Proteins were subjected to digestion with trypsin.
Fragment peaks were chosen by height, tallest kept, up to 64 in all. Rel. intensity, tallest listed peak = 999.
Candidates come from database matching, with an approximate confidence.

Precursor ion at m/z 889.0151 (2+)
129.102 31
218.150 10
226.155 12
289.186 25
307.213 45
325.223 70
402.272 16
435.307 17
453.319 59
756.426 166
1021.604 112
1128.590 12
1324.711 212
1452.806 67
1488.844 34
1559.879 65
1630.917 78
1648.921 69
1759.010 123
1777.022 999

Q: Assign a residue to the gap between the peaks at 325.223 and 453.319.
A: Peak-to-peak difference 128.096; matches lysine (K), residue mass 128.095.

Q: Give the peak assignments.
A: 218.150 y2 +AK; 289.186 y3 +A; 402.272 y4 +L; 756.426 y7 +PQE; 1128.590 y10 +KED; 1324.711 y12 +PV; 1452.806 y13 +K; 1648.921 y15 +PV; 226.155 b2 +KP; 325.223 b3 +V; 453.319 b4 +K; 1021.604 b9; 1488.844 b13; 1559.879 b14 +A; 1630.917 b15 +A; 129.102 y1-H2O; 307.213 b3-H2O; 435.307 b4-H2O; 1777.022 precursor

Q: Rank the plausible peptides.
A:
#1 KPVKPVKEDPQELAAK	very high, 99%

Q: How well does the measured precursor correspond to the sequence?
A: Error +0.6 ppm vs. calculated m/z 889.0145.

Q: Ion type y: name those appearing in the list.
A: y2, y3, y4, y7, y10, y12, y13 and y15.